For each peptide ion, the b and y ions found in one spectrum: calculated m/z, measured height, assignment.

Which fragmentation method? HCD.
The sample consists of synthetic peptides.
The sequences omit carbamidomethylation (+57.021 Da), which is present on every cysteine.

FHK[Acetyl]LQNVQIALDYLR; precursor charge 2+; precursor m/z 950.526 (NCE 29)
175.12	100	y1
285.13	999	b2
288.20	40	y2
451.27	320	y3
455.24	989	b3
566.29	130	y4
568.32	250	b4
679.38	110	y5
696.38	140	b5
750.41	280	y6
808.46	20	y13(2+)
810.43	100	b6
863.50	130	y7
876.99	270	y14(2+)
909.49	150	b7
991.56	330	y8
1037.55	80	b8
1090.63	170	y9
1150.64	90	b9
1204.67	340	y10
1221.67	20	b10
1332.73	450	y11
1334.76	30	b11
1445.81	460	y12
1449.78	30	b12
1615.92	320	y13

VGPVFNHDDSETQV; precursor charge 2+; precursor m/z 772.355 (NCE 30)
118.09	70	y1
157.10	110	b2
246.14	569	y2
254.15	320	b3
347.19	370	y3
353.22	160	b4
491.22	30	b9(2+)
500.29	100	b5
534.74	50	b10(2+)
599.26	380	b11(2+)
614.33	50	b6
649.79	460	b12(2+)
694.31	50	y12(2+)
713.82	220	b13(2+)
751.39	160	b7
866.42	150	b8
930.38	50	y8
981.44	290	b9
1044.42	100	y9
1068.47	250	b10
1191.49	170	y10
1197.52	999	b11
1290.56	40	y11
1298.56	559	b12
1426.62	90	b13
1444.63	50	y13

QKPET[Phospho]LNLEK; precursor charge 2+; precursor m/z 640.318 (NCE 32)
147.11	330	y1
257.16	50	b2
276.16	190	y2
389.24	90	y3
503.28	300	y4
512.24	480	y8(2+)
576.29	100	y9(2+)
616.37	230	y5
797.38	110	y6
1023.48	999	y8

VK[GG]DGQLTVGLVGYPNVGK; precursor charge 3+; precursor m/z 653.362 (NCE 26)
147.11	20	y1
204.13	70	y2
303.20	20	y3
342.21	20	b2
378.21	20	b6(2+)
417.23	50	y8(2+)
428.73	110	b7(2+)
457.24	20	b3
473.77	10	y9(2+)
478.26	20	b8(2+)
502.28	10	y10(2+)
506.77	270	b9(2+)
514.30	330	y5
551.82	20	y11(2+)
563.32	120	b10(2+)
612.85	30	b11(2+)
641.36	20	b12(2+)
642.32	80	b5
677.36	190	y6
734.38	999	y7
755.40	120	b6
828.44	20	b15(2+)
833.45	410	y8
856.45	170	b7
877.98	10	b16(2+)
946.54	80	y9
955.52	80	b8
1003.56	330	y10
1012.54	310	b9
1102.63	60	y11
1125.63	140	b10
1203.67	10	y12
1281.72	10	b12

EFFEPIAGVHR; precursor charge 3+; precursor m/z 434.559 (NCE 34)
156.59	10	y2(2+)
175.12	300	y1
206.13	20	y3(2+)
234.64	40	y4(2+)
270.16	90	y5(2+)
277.12	230	b2
312.18	120	y2
326.70	40	y6(2+)
375.22	320	y7(2+)
411.25	60	y3
424.19	20	b3
468.27	380	y4
539.30	999	y5
553.23	20	b4
652.39	250	y6
749.44	220	y7

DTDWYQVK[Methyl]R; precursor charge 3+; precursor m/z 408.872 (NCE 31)
175.12	330	y1
217.08	150	b2
272.68	110	y4(2+)
317.23	120	y2
354.21	829	y5(2+)
416.30	220	y3
447.25	999	y6(2+)
504.77	819	y7(2+)
544.36	460	y4
555.29	90	y8(2+)
707.42	679	y5
893.50	20	y6

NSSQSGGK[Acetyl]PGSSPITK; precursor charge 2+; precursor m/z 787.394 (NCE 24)
147.11	20	y1
202.08	60	b2
248.16	70	y2
417.17	40	b4
458.30	140	y4
504.20	70	b5
545.33	90	y5
618.25	20	b7
632.36	10	y6
643.34	50	y13(2+)
686.86	90	y14(2+)
730.37	40	y15(2+)
786.44	999	y8
788.35	290	b8
956.54	50	y9
1013.56	90	y10
1029.46	20	b11
1070.58	170	y11
1116.49	20	b12
1157.62	210	y12
1285.67	20	y13
1372.71	20	y14
1427.68	20	b15

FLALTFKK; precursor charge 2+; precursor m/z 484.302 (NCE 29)
147.11	30	y1
261.16	310	b2
262.17	30	y4(2+)
275.21	70	y2
332.20	110	b3
354.23	30	y6(2+)
410.77	70	y7(2+)
422.28	60	y3
523.32	140	y4
636.41	180	y5
707.45	999	y6
820.53	160	y7